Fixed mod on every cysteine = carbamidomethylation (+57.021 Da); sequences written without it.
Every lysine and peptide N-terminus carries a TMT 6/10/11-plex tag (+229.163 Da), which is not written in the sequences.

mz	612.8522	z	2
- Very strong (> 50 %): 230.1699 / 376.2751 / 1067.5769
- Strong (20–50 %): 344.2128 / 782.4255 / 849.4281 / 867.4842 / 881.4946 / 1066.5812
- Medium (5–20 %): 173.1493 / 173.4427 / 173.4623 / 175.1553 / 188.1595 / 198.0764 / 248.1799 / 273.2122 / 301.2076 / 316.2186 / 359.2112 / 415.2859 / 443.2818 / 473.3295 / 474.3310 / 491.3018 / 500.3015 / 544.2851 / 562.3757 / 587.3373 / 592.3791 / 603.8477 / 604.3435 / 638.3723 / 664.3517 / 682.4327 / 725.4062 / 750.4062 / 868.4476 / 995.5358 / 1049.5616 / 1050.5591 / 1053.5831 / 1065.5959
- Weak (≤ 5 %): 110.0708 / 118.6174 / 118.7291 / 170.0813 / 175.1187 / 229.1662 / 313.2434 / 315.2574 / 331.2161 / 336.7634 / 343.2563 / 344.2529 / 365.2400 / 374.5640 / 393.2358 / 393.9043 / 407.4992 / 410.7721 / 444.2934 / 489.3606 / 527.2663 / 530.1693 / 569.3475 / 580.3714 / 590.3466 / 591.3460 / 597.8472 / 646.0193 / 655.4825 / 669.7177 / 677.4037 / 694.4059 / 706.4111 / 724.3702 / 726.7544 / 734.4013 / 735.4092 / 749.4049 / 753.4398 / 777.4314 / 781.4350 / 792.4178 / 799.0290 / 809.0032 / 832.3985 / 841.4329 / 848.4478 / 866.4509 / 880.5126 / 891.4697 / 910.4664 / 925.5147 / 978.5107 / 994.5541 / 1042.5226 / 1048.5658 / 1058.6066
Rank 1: NVGSFDK
Certainty: 99%
Next best: nothing close
Mods: only the fixed ones
Formula: C49[13C]8H91N11[15N]2O16
Matched intensity: 44%
Bonds covered: 6 of 6
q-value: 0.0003
Observed mass: 1223.690 Da
Order not fixed by the main ion series: none
Fragment assignments: cleaved tag = 230.1699 | a1 = 316.2186 | b1 = 344.2128 | y1 = 376.2751 | a2 = 415.2859 | b2 = 443.2818 | y2 = 491.3018 | b3 = 500.3015 | b4 = 587.3373 | prec-H2O(2+) = 603.8477 | prec-NH3(2+) = 604.3435 | y3 = 638.3723 | a5 = 706.4111 | y4 = 725.4062 | b5 = 734.4013 | y5 = 782.4255 | b6-NH3 = 832.3985 | b6 = 849.4281 | y6 = 881.4946

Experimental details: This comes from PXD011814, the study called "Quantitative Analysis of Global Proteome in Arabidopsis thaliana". The biological source of the sample is Arabidopsis thaliana. The sample: material: seedling. Enzyme: trypsin. How were the spectra acquired? On Q Exactive, using HCD.